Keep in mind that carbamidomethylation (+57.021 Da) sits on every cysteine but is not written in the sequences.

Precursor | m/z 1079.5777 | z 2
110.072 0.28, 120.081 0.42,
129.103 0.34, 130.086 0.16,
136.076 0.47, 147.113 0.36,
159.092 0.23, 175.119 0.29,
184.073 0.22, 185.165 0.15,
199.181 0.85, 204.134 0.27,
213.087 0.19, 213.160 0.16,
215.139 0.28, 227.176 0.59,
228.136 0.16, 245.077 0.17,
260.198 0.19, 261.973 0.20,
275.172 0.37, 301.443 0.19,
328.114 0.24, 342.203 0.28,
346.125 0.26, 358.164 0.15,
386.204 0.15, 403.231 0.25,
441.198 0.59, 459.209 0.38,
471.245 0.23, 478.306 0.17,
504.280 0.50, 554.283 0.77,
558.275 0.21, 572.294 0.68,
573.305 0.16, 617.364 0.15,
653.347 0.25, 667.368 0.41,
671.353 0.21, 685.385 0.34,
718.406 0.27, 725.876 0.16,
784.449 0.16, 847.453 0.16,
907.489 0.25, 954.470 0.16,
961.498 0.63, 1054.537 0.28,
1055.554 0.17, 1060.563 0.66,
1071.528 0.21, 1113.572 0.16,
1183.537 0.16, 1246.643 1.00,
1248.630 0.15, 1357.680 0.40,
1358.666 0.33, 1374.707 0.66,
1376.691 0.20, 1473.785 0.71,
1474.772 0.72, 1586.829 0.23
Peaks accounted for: 147.11 = y1 +K; 204.13 = y2 +G; 275.17 = y3 +A; 403.23 = y4 +Q; 504.28 = y5 +T; 617.36 = y6 +L; 718.41 = y7 +T; 847.45 = y8 +E; 961.50 = y9 +N; 1060.56 = y10 +V; 1246.64 = y11 +W; 1374.71 = y12 +Q; 1473.79 = y13 +V; 227.18 = b2 +II; 342.20 = b3 +D; 471.25 = b4 +E; 572.29 = b5 +T; 685.39 = b6 +I; 784.45 = b7 +V; 129.10 = y1-18; 130.09 = y1-17; 386.20 = y4-17; 1357.68 = y12-17; 554.28 = b5-18; 667.37 = b6-18; 199.18 = a2; 185.17 = int IV-28; 213.16 = int IV; 215.14 = int TI; 228.14 = int VQ; 245.08 = int DE; 328.11 = int DET-18; 346.13 = int DET; 358.16 = int IDE; 459.21 = int IDET; 159.09 = W immonium
Match: IIDETIVQWVNETLTQAGK
Reliability: almost certain, 99%
Modifications: none
Formula: C96H156N24O32
Calculated monoisotopic mass: 2157.1317 Da
Matched intensity: 65%
Cleavages seen: 17 of 18
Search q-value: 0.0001
Measured neutral mass: 2157.141 Da
Order taken from the database: none

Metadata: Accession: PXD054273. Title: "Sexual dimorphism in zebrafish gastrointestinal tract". The origin of the sample is Danio rerio. Recorded for this sample: material: gastrointestinal tract. The peptides result from digestion with trypsin. How were the spectra acquired? On Q Exactive HF, using HCD.